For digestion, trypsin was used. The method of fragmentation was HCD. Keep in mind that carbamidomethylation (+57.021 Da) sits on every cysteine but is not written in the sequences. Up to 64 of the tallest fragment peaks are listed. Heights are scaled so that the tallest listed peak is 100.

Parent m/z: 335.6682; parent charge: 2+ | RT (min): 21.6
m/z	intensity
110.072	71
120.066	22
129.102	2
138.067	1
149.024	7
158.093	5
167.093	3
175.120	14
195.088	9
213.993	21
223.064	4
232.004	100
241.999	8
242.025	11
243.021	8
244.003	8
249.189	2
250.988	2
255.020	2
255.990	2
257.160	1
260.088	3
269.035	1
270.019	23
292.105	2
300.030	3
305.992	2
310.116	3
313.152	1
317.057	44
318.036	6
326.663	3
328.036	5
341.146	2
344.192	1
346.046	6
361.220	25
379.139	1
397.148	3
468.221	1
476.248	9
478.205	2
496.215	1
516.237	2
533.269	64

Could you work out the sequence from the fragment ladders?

The 2+ precursor ion, m/z 335.6682, has neutral mass 669.322 Da.

The y-ion series, read from the C-terminus, with a start of 19.018 (water plus a proton):
y1 175.120: +156.102 = R
y3 361.220: +186.100 = a gap that could be S + V
y4 476.248: +115.028 = D
y5 533.269: +57.021 = G
Gap between the last y ion and the whole peptide (MH+): 137.06 = H

In the b series, reading runs from the N-terminus and begins at a proton (1.007):
b2 195.088: +194.081 = a gap that could be G + H
b3 310.116: +115.028 = D
b4 397.148: +87.032 = S
b5 496.215: +99.067 = V
From the final b ion to the full peptide (MH+, water subtracted): 156.10 = R

The peptide assignment is HGDSVR, for which the calculated mass is 669.319 Da.

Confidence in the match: 98%
Assignments: {"110.072": "immonium H", "158.093": "y1-NH3", "167.093": "a2", "175.120": "y1", "195.088": "b2", "257.160": "y2-NH3", "260.088": "int(GDS)", "292.105": "b3-H2O", "310.116": "b3", "326.663": "prec-H2O²⁺", "344.192": "y3-NH3", "361.220": "y3", "379.139": "b4-H2O", "397.148": "b4", "468.221": "a5", "476.248": "y4", "478.205": "b5-H2O", "496.215": "b5", "533.269": "y5"}